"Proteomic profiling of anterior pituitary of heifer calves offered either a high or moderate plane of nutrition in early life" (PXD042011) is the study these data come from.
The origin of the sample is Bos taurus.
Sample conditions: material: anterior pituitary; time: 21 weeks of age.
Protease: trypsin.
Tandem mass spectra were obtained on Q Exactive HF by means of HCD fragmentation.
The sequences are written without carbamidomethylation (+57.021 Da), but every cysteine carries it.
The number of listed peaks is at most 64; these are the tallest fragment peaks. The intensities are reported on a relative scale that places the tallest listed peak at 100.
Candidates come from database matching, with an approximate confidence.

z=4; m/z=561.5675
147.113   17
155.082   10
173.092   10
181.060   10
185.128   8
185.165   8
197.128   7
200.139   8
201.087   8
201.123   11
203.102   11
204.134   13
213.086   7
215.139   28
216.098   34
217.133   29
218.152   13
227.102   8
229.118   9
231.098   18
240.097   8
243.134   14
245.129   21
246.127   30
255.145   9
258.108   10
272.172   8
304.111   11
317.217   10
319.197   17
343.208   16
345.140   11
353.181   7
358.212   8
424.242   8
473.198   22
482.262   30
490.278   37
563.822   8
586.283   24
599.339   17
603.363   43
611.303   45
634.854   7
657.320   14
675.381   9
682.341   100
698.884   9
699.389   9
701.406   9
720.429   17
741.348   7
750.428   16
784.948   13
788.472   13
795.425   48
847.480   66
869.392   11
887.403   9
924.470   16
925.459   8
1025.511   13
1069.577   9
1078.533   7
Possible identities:
  KAPPRPGPVPEAAQPFLFAPR (0.99)
Calculated mass: 2242.2375 Da; Precursor error: +1.5 ppm; Matched intensity: 24%; Bonds covered: 10 of 20; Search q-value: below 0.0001; Observed mass: 2242.241 Da; Residues the ladder does not order: K1-A2, P3-E11, P20-R21
Identified fragments: b2 200.139, y2-NH3 255.145, y2 272.172, y3 343.208, int(PFL) 358.212, y7++ 424.242, y4 490.278, b11++ 563.822, b12++ 599.339, y5 603.363, b13++ 634.854, b14++ 698.884, b14++ isotope 699.389, y6 750.428, y7 847.480